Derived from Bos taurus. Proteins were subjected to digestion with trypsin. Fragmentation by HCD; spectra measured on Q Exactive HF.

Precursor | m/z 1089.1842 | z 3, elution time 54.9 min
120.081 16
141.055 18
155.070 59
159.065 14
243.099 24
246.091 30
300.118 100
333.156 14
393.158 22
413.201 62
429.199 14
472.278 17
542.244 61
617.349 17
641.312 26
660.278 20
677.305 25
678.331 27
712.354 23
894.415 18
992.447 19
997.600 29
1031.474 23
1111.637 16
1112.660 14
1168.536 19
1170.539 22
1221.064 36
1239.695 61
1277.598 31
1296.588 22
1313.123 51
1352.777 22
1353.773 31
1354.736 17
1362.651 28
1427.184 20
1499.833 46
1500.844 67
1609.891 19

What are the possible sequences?
[Acetyl]-AEGLEVALTDLQSSWNNVQHHTDEISSSR
Confidence: 99%

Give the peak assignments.
b2 = 243.099; b3 = 300.118; b4 = 413.201; internal EGLE = 429.199; b5 = 542.244; b6 = 641.312; y6 = 678.331; b7 = 712.354; y8 = 894.415; y17++ = 992.447; y9 = 1031.474; y10 = 1168.536; y20++ = 1170.539; y21++ = 1221.064; y22++ = 1277.598; y11 = 1296.588; y23++ = 1313.123; y24++ = 1362.651; y25++ = 1427.184

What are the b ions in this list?
b2, b3, b4, b5, b6 and b7.

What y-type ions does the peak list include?
y6, y8, y9, y10, y11, y17, y20, y21, y22, y23, y24 and y25.